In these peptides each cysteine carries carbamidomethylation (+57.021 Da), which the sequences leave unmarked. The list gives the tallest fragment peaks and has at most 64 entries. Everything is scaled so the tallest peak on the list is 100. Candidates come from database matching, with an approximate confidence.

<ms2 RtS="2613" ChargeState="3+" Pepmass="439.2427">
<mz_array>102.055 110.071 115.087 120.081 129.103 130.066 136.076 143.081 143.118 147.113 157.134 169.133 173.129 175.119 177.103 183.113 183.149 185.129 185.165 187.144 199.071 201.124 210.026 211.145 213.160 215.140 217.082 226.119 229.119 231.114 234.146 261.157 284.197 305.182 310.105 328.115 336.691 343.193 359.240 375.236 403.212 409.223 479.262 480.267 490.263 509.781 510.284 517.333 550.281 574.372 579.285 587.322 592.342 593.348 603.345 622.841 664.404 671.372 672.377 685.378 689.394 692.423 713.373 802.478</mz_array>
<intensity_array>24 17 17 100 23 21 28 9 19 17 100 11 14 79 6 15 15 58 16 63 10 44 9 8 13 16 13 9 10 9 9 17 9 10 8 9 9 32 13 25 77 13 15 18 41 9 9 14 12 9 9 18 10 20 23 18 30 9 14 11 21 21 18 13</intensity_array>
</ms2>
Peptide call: AADRWLLDTVR, probability 99%
Molecular formula: C58H94N18O17 | Calculated mass: 1314.7044 Da | Error: +1.4 ppm | Matched intensity: 19% | Cleavages seen: 6 of 10 | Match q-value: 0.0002 | Stretches of unproven order: D3-L6, T9-V10
Ions assigned: 175.119 (y1), 490.263 (y4), 375.236 (y3), 603.345 (y5), 622.841 (y10^2), 713.373 (b6), 587.322 (y9^2), 115.087 (a2), 685.378 (a6), 143.081 (b2)

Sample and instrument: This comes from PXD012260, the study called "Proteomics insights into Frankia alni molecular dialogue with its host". The analysed material came from Frankia alni ACN14a. Sample details: strain: ACN14a. The proteins were cleaved with trypsin. Note that the instrument was Q Exactive.